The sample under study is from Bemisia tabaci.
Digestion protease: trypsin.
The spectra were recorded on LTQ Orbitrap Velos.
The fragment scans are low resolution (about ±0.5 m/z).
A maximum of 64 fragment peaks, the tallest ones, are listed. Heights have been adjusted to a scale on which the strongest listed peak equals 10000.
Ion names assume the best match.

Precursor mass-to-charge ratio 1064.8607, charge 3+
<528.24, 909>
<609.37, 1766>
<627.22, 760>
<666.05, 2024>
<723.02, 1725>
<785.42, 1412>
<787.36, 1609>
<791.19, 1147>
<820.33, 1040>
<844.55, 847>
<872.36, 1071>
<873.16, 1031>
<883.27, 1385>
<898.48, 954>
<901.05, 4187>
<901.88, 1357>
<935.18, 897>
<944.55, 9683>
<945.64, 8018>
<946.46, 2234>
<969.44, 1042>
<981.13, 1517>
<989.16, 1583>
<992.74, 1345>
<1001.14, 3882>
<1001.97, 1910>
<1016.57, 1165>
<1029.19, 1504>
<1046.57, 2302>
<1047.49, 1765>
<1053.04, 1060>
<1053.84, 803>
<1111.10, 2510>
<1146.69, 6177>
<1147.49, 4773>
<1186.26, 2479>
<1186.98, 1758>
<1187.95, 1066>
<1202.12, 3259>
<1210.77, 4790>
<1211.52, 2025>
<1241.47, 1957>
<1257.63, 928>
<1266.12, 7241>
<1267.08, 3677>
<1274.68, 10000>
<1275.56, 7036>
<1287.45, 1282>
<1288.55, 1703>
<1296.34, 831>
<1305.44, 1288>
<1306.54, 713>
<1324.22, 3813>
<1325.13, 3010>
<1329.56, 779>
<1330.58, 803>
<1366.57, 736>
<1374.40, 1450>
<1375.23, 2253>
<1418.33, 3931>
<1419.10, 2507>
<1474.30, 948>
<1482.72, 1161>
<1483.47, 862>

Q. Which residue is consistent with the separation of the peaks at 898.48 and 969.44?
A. A difference of 70.96 is observed; it matches alanine (A), residue mass 71.04.

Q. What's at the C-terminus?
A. K = lysine.

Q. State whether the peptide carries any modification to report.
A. No modifications to list.

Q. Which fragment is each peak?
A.
| m/z | ion |
|---|---|
| 1274.68 | y23 2+ |
| 944.55 | y18 2+ |
| 1146.69 | y21 2+ |
| 1210.77 | y22 2+ |
| 901.05 | y17 2+ |
| 1418.33 | y26 2+ |
| 1001.14 | y19 2+ |
| 1324.22 | y24 2+ |
| 1046.57 | b9-H2O |
| 666.05 | y12 2+ |
| 723.02 | y13 2+ |
| 1288.55 | b11-NH3 |
| 787.36 | y14 2+ |
| 989.16 | y27 3+ |
| 785.42 | y7 |
| 883.27 | y24 3+ or b8-H2O |
| 1305.44 | b11 |
| 1482.72 | y27 2+ |
| 872.36 | y16 2+ |
| 1053.04 | b19-H2O 2+ |
| 969.44 | y9 |
| 898.48 | y8 |
| 528.24 | b5-H2O |
| 1330.58 | y12 |
| 627.22 | b6-H2O |
| 1366.57 | y25-NH3 2+ |
| 1306.54 | b11 iso1 |

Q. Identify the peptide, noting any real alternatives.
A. EVESTVQQYQISGGLENPYTALTAHDLTK
Assignment confidence: secure
Close rivals: nothing close

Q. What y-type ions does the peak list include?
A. y7, y8, y9, y12, y13, y14, y16, y17, y18, y19, y21, y22, y23, y24, y26 and y27.

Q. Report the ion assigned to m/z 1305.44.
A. The signal at m/z 1305.44 corresponds to b11, namely the first 11 residues (EVESTVQQYQI), charge 1+.

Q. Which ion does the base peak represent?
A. You are looking at y23 2+ at m/z 1274.68, which corresponds to the last 23 residues (QQYQISGGLENPYTALTAHDLTK), charge 2+.